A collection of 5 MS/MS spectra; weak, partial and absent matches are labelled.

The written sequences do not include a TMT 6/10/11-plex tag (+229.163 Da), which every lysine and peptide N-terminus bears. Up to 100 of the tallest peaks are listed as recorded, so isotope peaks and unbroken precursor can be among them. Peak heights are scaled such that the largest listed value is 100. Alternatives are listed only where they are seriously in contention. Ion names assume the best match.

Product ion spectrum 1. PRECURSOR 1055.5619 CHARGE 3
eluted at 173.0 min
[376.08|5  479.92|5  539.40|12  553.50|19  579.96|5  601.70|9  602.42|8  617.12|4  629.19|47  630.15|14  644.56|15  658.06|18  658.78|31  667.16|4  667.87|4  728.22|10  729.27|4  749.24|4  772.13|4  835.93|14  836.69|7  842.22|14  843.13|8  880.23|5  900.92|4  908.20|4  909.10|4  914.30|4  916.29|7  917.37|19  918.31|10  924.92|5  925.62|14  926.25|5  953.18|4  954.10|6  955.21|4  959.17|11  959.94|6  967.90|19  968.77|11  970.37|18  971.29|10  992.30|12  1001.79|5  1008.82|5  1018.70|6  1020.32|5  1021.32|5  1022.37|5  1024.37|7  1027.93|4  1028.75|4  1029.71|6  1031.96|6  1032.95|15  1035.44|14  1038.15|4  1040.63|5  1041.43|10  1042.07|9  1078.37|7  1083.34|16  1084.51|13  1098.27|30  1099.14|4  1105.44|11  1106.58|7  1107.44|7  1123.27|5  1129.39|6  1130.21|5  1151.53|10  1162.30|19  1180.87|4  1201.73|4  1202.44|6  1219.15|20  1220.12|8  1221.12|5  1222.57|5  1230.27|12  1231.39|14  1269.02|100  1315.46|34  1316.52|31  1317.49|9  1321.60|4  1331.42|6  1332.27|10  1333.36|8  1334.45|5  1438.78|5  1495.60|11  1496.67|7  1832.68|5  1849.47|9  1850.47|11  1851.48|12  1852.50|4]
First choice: no confident match

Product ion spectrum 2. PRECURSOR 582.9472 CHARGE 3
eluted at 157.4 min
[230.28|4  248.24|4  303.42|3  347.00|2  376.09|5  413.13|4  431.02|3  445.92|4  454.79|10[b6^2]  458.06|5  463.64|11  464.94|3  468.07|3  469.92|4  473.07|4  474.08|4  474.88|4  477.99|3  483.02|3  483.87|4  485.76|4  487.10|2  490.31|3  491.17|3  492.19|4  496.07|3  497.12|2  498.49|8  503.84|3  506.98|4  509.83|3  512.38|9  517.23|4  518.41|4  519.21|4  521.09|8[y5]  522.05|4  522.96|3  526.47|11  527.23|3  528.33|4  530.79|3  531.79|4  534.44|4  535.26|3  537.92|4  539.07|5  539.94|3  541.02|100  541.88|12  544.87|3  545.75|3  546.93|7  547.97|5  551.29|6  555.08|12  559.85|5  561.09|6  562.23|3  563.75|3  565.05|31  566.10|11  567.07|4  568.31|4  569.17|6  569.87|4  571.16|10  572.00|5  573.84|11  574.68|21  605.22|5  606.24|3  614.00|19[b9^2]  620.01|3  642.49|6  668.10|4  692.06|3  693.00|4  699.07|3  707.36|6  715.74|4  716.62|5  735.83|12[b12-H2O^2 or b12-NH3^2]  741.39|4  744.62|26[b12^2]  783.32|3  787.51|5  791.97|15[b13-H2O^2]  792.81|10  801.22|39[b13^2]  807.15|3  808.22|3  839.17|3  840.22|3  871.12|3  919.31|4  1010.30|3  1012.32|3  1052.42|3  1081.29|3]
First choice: NNFSDTGNFGFGIQ (prob. 0.85)
PTMs: only the fixed ones
Chemical formula: C75[13C]4H112N19[15N]O25
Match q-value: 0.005
Specificity: one end was not made by the enzyme

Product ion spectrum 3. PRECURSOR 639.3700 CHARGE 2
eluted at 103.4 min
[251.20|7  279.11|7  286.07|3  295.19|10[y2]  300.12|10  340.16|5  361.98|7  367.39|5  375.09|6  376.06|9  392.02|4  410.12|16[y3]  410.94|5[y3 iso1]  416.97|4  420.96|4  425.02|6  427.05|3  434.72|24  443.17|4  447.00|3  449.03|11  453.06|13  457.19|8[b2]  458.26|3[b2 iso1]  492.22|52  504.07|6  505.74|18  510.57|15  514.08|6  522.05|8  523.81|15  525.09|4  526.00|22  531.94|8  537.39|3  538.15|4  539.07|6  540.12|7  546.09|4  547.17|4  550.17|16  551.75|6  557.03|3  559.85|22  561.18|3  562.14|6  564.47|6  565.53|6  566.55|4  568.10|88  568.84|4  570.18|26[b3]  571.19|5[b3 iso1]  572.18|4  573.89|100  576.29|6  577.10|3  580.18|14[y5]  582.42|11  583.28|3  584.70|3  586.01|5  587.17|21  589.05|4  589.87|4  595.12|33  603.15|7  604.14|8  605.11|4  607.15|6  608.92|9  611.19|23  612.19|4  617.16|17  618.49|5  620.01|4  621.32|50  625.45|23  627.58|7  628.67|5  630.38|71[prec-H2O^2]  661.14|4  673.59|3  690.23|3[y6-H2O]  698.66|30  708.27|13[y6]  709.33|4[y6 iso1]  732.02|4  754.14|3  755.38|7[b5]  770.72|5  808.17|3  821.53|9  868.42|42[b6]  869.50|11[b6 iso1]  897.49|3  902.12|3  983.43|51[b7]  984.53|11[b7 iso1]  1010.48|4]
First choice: QVLQGLDYL (prob. 0.98)
PTMs: only the fixed ones
Chemical formula: C56[13C]4H97N12[15N]O17
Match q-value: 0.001
Specificity: one end was not made by the enzyme

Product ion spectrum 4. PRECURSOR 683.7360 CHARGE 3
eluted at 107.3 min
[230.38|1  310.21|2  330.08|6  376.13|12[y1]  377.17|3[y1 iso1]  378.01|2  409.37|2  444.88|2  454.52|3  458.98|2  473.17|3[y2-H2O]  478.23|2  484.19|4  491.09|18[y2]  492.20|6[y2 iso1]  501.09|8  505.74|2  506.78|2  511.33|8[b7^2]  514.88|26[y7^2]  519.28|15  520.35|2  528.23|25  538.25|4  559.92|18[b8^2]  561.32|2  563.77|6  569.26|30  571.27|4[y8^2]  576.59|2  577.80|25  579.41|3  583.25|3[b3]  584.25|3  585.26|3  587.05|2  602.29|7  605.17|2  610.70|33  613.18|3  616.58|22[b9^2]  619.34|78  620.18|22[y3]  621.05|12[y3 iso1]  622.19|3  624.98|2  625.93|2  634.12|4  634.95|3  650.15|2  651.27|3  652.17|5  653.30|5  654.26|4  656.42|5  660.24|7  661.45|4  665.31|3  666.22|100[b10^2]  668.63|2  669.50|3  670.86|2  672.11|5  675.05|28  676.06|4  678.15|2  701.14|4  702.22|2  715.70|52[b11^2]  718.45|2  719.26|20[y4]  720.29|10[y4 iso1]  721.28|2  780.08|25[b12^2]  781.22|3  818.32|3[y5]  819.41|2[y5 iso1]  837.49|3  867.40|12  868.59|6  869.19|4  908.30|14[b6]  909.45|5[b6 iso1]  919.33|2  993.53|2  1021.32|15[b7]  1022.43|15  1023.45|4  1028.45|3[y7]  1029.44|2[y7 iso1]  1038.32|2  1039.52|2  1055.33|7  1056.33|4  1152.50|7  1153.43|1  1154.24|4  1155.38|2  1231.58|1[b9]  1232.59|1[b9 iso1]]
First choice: IE(-18.01)EVPELPLVVEDK (prob. 0.35); IEE(-18.01)VPELPLVVEDK (prob. 0.30); IEEVPE(-18.01)LPLVVEDK (prob. 0.20)
The doubt is over which residue is modified.

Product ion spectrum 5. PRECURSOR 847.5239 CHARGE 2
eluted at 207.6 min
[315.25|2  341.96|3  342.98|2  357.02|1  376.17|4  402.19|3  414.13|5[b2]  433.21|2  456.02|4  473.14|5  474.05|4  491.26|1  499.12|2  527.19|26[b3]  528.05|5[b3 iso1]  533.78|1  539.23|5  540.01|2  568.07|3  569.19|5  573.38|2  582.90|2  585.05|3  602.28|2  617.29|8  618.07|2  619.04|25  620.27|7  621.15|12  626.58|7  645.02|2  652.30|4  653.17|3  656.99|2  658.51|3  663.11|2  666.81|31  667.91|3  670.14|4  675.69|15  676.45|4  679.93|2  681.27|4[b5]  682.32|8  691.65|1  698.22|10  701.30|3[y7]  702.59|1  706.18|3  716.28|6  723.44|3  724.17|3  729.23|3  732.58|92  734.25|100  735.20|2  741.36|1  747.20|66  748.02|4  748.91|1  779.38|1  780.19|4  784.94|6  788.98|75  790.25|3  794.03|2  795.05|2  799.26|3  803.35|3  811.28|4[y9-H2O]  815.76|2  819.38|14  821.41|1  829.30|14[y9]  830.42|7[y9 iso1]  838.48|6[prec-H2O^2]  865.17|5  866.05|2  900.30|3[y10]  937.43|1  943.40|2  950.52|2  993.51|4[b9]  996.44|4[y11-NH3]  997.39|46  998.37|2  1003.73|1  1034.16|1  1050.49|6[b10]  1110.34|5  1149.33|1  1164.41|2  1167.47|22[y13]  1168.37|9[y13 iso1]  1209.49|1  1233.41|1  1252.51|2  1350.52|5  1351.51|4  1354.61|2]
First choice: IAIPGLAGAGNSVLLV (prob. 0.90)
PTMs: only the fixed ones
Chemical formula: C75[13C]4H137N18[15N]O21
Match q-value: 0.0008
Specificity: one end was not made by the enzyme

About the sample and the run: Sample: Homo sapiens. Sample details: strain: WM3918; material: melanoma cells; genotype: CRKL overexpression; extract: anti-V5 immunoprecipitation; multiplexed groups: V5-tagged CRKL bait (6 replicates) and untagged CRKL control (5 replicates). Digestion was done with trypsin. Fragment spectra were generated by CID and measured on Orbitrap Fusion Lumos. Low-resolution MS/MS; allow 0.5 m/z on fragment masses.